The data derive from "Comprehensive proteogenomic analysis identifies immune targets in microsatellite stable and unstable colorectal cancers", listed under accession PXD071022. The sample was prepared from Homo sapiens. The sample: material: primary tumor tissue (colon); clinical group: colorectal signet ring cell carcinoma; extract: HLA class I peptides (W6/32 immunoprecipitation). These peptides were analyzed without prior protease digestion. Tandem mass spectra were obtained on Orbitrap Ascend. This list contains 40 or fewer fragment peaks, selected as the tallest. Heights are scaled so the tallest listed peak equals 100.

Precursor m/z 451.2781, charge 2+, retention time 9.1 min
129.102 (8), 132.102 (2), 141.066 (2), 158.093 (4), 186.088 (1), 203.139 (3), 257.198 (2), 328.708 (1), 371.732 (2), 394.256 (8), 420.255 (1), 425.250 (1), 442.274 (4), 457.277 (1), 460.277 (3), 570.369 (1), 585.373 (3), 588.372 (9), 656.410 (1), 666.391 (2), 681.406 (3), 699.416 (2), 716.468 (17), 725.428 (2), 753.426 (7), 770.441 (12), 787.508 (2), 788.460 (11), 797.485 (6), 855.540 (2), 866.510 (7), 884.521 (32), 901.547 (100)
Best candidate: NAKKKEAL
Match confidence: very high
Alternatives: none close
Formula: C39H72N12O12; Precursor mass error: +2.6 ppm; Intensity explained: 64%; Bond coverage: 7 of 7; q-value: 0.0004; Species: Homo sapiens; Precursor neutral mass: 900.542 Da; Residues whose order the peaks leave open: none
Interpreted peaks: 901.547 [precursor] | 716.468 [y6] | 588.372 [y5] | 394.256 [y7^2] | 753.426 [b7-17] | 158.093 [a2] | 442.274 [b4] | 681.406 [b6-18] | 203.139 [y2] | 460.277 [y4] | 699.416 [b6] | 132.102 [y1] | 787.508 [y7] | 425.250 [b4-17] | 457.277 [int. KKEA] | 186.088 [b2] | 570.369 [b5]